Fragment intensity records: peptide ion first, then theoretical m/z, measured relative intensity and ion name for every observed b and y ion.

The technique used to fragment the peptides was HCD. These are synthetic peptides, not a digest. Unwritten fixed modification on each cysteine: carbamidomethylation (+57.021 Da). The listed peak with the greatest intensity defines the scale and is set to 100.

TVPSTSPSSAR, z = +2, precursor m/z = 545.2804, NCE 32
175.119	3	y1
201.123	10	b2
259.140	3	y5++
302.656	1	y6++
445.222	100	y9++
517.273	17	y5
604.305	10	y6
705.353	19	y7
792.385	17	y8
889.437	34	y9

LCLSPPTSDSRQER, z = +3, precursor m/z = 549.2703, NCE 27
175.119	1	y1
274.122	28	b2
338.180	4	y5++
387.206	5	b3
439.210	1	y7++
474.238	3	b4
538.260	5	y9++
586.786	48	y10++
630.302	65	y11++
671.825	1	b12++
675.353	2	y5
686.844	100	y12++
766.860	18	y13++

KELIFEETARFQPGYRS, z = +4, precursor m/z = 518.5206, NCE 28
106.050	14	y1
258.145	10	b2
290.148	28	y5++
371.229	15	b3
380.716	4	b6++
425.214	4	y3
482.236	10	y4
484.313	74	b4
495.761	2	b8++
505.762	4	y8++
529.923	2	y13+++
541.281	37	y9++
579.289	47	y5
591.804	93	y10++
609.330	5	b10++
631.381	38	b5
648.327	10	y16+++
656.326	100	y11++
682.864	3	b11++
720.847	42	y12++
746.893	6	b12++
760.424	17	b6
794.381	6	y13++
889.467	6	b7

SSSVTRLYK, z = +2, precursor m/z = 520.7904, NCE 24
147.113	60	y1
175.071	29	b2
262.103	7	b3
310.176	24	y2
390.242	10	y6++
423.260	7	y3
433.758	72	y7++
447.738	6	b8++
477.274	56	y8++
579.361	9	y4
618.321	8	b6
680.409	75	y5
731.405	37	b7
779.477	57	y6
866.509	67	y7
894.468	100	b8